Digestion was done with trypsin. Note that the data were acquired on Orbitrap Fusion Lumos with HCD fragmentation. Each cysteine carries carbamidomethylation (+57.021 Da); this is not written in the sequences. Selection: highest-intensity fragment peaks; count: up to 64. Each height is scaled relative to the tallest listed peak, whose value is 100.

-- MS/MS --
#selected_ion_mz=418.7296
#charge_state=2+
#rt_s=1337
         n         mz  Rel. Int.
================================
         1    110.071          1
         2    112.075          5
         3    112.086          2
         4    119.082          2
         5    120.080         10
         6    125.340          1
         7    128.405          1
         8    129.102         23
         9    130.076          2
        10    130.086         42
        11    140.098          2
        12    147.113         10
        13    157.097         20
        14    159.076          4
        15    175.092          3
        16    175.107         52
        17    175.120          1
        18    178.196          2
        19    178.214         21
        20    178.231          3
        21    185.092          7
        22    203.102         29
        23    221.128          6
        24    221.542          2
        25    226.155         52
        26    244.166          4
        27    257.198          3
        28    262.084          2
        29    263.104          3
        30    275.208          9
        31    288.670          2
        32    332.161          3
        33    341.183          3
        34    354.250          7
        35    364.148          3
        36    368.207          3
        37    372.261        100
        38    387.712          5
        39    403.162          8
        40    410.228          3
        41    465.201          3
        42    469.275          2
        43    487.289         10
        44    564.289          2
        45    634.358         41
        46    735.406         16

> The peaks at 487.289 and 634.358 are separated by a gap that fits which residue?
The gap equals 147.069 and corresponds to phenylalanine (F), which has a residue mass of 147.068.

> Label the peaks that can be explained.
120.080 is immonium F; 129.102 is y1-H2O; 130.086 is y1-NH3; 147.113 is y1; 175.107 is a2; 185.092 is b2-H2O; 203.102 is b2; 226.155 is int(PK); 257.198 is y2-H2O; 263.104 is int(FD); 275.208 is y2; 332.161 is b3-H2O; 341.183 is int(DPK); 354.250 is y3-H2O; 364.148 is int(TFD); 368.207 is y6++; 372.261 is y3; 465.201 is b4; 469.275 is y4-H2O; 487.289 is y4; 634.358 is y5; 735.406 is y6

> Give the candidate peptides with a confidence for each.
TTFDPKK (prob. 0.99)

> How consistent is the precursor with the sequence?
Computed m/z 418.7293, giving +0.8 ppm error.

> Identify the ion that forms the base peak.
The ion at m/z 372.261 is y3, corresponding to the last 3 residues (PKK), charge 1+.

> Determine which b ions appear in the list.
b2 and b4.